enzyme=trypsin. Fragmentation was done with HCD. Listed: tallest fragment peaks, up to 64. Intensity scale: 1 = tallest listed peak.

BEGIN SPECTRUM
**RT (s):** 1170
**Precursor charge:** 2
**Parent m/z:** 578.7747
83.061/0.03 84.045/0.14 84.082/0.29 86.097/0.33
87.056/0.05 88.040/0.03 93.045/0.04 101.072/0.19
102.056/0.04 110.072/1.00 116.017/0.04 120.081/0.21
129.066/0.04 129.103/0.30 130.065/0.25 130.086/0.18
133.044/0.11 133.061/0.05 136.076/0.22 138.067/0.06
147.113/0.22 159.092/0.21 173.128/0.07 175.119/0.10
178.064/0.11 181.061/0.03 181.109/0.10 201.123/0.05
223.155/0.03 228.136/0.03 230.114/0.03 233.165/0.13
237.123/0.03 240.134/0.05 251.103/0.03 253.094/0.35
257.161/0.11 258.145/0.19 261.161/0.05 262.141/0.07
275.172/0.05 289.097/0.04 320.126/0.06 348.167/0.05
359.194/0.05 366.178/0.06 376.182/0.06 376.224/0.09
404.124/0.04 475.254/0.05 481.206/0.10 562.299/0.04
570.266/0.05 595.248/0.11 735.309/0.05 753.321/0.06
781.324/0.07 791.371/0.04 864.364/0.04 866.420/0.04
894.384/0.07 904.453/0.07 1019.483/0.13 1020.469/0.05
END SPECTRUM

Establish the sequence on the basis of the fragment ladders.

A precursor at m/z 578.7747 with charge 2+ means a neutral mass of 1155.535 Da.

Beginning at water plus a proton (19.018), read the y ions from the C-terminus:
y1 147.113: +128.095 = K
y2 275.172: +128.059 = Q
y4 562.299: +287.127 = a gap (could be M + R, or T + W, in either order)
y6 791.371: +229.072 = a gap (could be D + N, in either order)
y7 904.453: +113.082 = L/I
y8 1019.483: +115.030 = D
Last y -> MH+ (whole peptide): 137.06 = H

b-ion ladder, read starting at the N-terminus, from a single proton (1.007):
b2 253.094: +252.087 = a gap (could be D + H, in either order)
b3 366.178: +113.084 = L/I
b4 481.206: +115.028 = D
b5 595.248: +114.042 = N
b6 781.324: +186.076 = W
Last b -> MH+ - H2O (whole peptide): 357.21 = an open gap

From b 781.324, y 275.172 and the neutral mass: 101.05 = T

Peptide: HDIDNWTQK | calculated mass: 1155.531 Da. The mass differences alone cannot distinguish L from I.

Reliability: high
Peak labels: [(84.045, "imm. Q-NH3"), (84.082, "imm. K-NH3"), (86.097, "imm. L/I"), (87.056, "imm. N"), (88.040, "imm. D"), (101.072, "imm. Q"), (110.072, "imm. H"), (129.103, "y1-H2O"), (130.086, "y1-NH3"), (147.113, "y1"), (159.092, "imm. W"), (230.114, "int. TQ"), (253.094, "b2"), (257.161, "y2-H2O"), (258.145, "y2-NH3"), (275.172, "y2"), (348.167, "b3-H2O"), (359.194, "y3-NH3"), (366.178, "b3"), (481.206, "b4"), (562.299, "y4"), (570.266, "p-NH3²⁺"), (595.248, "b5"), (781.324, "b6"), (791.371, "y6"), (864.364, "b7-H2O"), (904.453, "y7"), (1019.483, "y8")]